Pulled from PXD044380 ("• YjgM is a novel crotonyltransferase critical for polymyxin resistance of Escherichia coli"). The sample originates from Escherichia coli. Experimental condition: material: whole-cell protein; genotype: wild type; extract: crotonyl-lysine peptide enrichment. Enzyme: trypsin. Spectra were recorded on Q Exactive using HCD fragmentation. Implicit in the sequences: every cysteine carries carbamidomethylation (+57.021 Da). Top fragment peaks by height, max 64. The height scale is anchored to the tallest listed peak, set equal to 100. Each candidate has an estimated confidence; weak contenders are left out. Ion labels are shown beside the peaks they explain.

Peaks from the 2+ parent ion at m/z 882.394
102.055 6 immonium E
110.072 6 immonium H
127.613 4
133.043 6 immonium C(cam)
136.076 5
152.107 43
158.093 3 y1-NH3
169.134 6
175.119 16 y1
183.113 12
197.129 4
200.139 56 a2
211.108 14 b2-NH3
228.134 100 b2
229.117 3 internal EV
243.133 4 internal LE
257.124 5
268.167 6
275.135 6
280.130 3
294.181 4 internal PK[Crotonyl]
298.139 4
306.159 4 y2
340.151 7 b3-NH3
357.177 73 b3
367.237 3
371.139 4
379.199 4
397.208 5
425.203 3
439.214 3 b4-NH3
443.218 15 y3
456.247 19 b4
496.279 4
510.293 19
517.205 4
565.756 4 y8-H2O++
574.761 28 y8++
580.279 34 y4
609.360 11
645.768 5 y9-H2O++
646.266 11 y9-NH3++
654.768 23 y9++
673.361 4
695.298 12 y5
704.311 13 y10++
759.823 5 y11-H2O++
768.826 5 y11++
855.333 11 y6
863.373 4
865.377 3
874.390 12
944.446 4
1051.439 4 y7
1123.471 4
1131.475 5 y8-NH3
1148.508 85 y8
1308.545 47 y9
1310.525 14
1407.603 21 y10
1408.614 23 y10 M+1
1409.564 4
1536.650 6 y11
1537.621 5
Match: NLEVCPK[Crotonyl]CDHHMR
Conf.: firm
Also possible: -
Modifications: crotonylation on K7; Formula: C72H114N24O22S3; Monoisotopic mass: 1762.7702 Da; Intensity explained: 77%; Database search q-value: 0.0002; Taxon: Escherichia coli; Neutral mass: 1762.773 Da